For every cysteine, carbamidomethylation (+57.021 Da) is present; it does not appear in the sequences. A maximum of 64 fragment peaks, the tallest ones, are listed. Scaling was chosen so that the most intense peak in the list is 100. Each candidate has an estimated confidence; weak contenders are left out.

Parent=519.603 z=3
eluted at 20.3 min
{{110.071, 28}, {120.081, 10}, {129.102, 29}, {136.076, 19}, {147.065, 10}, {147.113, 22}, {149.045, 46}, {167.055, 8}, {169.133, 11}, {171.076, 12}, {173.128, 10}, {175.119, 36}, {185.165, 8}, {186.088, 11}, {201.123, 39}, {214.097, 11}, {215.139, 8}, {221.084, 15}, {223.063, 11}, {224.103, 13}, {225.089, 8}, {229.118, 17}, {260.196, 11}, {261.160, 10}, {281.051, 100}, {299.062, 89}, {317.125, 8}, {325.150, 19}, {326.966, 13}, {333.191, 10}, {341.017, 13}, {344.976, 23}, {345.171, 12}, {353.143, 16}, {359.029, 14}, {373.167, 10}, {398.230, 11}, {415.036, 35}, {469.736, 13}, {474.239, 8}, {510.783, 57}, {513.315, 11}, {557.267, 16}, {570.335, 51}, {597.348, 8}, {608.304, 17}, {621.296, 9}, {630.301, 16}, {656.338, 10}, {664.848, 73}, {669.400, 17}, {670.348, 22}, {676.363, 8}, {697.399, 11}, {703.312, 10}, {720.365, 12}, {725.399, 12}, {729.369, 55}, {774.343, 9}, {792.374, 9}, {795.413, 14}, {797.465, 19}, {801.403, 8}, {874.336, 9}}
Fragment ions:
m/z 175.119: y_1 +R
m/z 608.304: y_9++
m/z 664.848: y_10++ +L
m/z 729.369: y_11++ +E
m/z 229.118: b_2 +VE
m/z 656.338: y_5-NH3
m/z 720.365: y_11-H2O++
m/z 201.123: a_2
Assignment: VELQREEEQLQR, 0.90
Molecular formula: C64H109N21O24 | Monoisotopic mass: 1555.7954 Da | Bond coverage: 4 of 11 | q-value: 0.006 | Organism: Bos taurus | Neutral mass: 1555.787 Da | Order not shown by the fragments: Q4-Q11

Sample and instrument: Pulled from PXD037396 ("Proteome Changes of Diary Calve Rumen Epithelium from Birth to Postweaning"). Sample: Bos taurus. The sample: strain: Holstein; material: rumen epithelium. Digestion of the proteins employed trypsin. Fragmentation by HCD; spectra measured on Q Exactive HF.